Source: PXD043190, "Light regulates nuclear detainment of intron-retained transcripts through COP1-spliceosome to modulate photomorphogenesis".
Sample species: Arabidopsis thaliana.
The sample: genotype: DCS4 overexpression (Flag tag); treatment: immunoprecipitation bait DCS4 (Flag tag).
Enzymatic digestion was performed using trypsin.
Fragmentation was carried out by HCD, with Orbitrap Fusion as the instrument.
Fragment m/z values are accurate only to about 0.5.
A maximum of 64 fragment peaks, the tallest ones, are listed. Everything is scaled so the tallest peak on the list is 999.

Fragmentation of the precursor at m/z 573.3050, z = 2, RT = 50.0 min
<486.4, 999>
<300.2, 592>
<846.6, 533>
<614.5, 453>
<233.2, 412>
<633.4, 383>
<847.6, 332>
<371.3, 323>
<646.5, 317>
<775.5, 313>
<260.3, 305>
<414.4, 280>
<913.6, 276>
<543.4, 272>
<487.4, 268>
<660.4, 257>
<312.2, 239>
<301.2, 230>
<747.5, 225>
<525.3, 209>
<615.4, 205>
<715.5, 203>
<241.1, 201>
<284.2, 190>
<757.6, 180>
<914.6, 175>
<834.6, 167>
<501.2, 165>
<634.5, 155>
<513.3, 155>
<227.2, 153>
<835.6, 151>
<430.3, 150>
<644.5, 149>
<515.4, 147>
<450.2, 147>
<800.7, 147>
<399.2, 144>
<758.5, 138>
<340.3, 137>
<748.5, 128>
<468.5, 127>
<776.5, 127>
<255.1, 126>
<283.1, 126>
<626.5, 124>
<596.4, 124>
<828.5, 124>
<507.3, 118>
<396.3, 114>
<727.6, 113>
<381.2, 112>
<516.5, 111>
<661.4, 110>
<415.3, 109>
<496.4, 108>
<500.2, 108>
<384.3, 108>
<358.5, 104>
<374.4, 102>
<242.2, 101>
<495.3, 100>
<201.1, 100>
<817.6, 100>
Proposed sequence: DALAEGDKITL
Match confidence: confident, 98%
Modifications: none | Calculated mass: 1144.5976 Da | Error: -1.9 ppm | Matched intensity: 27% | Neutral mass: 1144.595 Da | Order not shown by the fragments: D1-L3, G6-I9, T10-L11
Ions assigned: 233.2 y2, 646.5 y6, 775.5 y7, 846.6 y8, 300.2 b3, 371.3 b4, 913.6 b9, 828.5 y8-18, 776.5 y7 M+1, 847.6 y8 M+1, 914.6 b9 M+1